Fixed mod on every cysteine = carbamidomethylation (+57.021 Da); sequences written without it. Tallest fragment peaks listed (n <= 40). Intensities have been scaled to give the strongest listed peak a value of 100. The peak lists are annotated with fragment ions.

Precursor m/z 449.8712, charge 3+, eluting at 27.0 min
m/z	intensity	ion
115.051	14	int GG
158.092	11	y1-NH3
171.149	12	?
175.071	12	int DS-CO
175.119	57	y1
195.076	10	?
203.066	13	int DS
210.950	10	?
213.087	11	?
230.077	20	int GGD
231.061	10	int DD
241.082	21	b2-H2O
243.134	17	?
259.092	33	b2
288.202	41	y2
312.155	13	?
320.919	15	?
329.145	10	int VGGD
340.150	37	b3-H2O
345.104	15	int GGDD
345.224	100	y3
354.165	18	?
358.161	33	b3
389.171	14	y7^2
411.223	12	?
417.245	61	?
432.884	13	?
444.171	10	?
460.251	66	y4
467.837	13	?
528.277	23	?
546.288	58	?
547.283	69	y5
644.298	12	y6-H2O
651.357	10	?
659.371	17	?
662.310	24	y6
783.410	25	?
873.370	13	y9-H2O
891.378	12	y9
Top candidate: EEVVGGDDSDGLR
Certainty: almost certain
Lower-ranked matches: none close
Precursor mass error: -2.4 ppm; Explained intensity: 65%; Backbone bonds with an ion: 10 of 12; Protein match: Transcriptional repressor protein YY1 (YY1, P25490); Residues: 110-122; Protein's organism: Homo sapiens; Measured neutral mass: 1346.592 Da; Residues the ladder does not order: none

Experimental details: Biological source: Homo sapiens. Sample conditions: strain: U2OS; material: cells; extract: SUMO-modified peptides enriched; method: Q Exactive HF, fractionated; fraction: fraction 0. Protease used: trypsin. Fragmentation used: HCD.